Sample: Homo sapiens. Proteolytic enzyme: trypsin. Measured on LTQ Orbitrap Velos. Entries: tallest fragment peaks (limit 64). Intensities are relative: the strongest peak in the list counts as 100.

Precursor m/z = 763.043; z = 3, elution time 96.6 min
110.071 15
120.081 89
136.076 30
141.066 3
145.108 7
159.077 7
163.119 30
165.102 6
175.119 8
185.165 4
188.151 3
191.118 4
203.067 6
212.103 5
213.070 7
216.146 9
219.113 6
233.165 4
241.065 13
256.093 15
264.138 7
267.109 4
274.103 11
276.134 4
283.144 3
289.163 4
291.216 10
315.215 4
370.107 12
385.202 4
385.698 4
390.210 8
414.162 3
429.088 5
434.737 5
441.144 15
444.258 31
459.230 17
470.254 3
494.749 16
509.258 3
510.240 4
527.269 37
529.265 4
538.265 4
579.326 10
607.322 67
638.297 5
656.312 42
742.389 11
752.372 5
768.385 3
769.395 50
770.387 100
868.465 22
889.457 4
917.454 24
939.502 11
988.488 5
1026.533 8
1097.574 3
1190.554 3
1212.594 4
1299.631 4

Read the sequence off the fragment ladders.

For the precursor at m/z 763.043 in charge state 3+, the neutral mass is 2286.107 Da.

Start at 19.018 (water plus a proton) and follow the y series from the C-terminus:
y1 175.119: +156.101 = R
y2 289.163: +114.044 = N
y3 390.210: +101.047 = T
y4 527.269: +137.059 = H
y5 656.312: +129.043 = E
y6 769.395: +113.083 = L/I
y7 868.465: +99.070 = V
y8 939.502: +71.037 = A
y9 1026.533: +87.031 = S
y10 1097.574: +71.041 = A
y11 1212.594: +115.020 = D
y12 1299.631: +87.037 = S
Delta mass, final y ion to intact peptide (MH+): 987.48 = a gap, left open

Reading the b ions from the N-terminus, with a proton (1.007) as the start:
b1 216.146: +215.139 = A with the terminal +144.10
b2 315.215: +99.069 = V
b3 444.258: +129.043 = E
b4 607.322: +163.064 = Y
b5 770.387: +163.065 = Y
b6 917.454: +147.067 = F
b7 988.488: +71.034 = A
b9 1190.554: +202.066 = a gap (could be A + M, or D + S, in either order)

Peptide match (+144.10)-AVEYYFASDASAVIEHTNR; calc. mass 2286.104 Da. Caveat: nothing in these steps tells L from I.

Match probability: 0.99
Fragment matches:
mz,ion
175.119,y1+
289.163,y2+
390.210,y3+
527.269,y4+
264.138,y4++
656.312,y5+
769.395,y6+
385.202,y6++
868.465,y7+
434.737,y7++
939.502,y8+
470.254,y8++
1026.533,y9+
1097.574,y10+
1212.594,y11+
1299.631,y12+
216.146,b1+
315.215,b2+
444.258,b3+
607.322,b4+
770.387,b5+
917.454,b6+
988.488,b7+
1190.554,b9+
509.258,y4-H2O+
510.240,y4-NH3+
638.297,y5-H2O+
752.372,b5-H2O+
188.151,a1+
579.326,a4+
742.389,a5+
889.457,a6+
141.066,int(AS-H2O)
159.077,int(AS)
191.118,int(FA-CO)
203.067,int(SD)
219.113,int(FA)
256.093,int(ASD-H2O)
267.109,int(EH)
274.103,int(ASD)
110.071,Imm-H
120.081,Imm-F
136.076,Imm-Y
145.108,cleaved tag